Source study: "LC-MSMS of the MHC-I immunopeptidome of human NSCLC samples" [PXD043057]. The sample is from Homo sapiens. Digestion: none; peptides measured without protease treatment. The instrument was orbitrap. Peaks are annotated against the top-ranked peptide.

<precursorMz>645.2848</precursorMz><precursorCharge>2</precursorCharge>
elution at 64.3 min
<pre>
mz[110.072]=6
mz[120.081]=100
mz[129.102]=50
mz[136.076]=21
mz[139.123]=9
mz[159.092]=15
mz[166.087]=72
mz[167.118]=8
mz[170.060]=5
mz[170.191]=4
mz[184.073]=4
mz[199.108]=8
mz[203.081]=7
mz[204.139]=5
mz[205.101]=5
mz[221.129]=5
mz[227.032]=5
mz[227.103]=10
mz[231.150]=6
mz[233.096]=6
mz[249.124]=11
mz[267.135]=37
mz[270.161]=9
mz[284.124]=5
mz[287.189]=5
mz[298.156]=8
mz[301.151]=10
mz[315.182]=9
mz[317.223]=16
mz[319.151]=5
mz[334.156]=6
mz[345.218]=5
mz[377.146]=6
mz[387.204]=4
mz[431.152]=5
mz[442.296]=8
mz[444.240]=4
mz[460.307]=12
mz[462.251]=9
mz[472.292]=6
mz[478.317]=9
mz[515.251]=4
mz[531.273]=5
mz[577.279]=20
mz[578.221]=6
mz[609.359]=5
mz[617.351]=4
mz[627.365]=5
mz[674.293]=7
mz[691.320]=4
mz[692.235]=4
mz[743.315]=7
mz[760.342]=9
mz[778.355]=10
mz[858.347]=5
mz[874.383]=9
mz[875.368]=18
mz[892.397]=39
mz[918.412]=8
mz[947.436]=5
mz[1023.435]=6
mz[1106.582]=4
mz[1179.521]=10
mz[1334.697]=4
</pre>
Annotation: imm(F) 120.081, imm(W) 159.092, y1 166.087, internal MT-CO 205.101, internal MT 233.096, y2-H2O 249.124, y2 267.135, a2 287.189, b2-NH3 298.156, b2 315.182, internal WF 334.156, internal FDN 377.146, internal DNSN 431.152, b3-H2O 444.240, b3 462.251, b4 577.279, b5-NH3 674.293, b5 691.320, b6-H2O 760.342, b6 778.355, b7-H2O 874.383, b7-NH3 875.368, b7 892.397, b8 1023.435
Candidates: {"KWFDNSNMTF": 0.99}
Mods: none
Chemical formula: C59H80N14O17S
Theoretical neutral mass: 1288.5547 Da
Precursor mass error: +0.3 ppm
Bonds covered: 8 of 9
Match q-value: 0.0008
Source protein: CD302 antigen (CD302, Q8IX05)
Measured neutral mass: 1288.555 Da
Order not shown by the fragments: K1-W2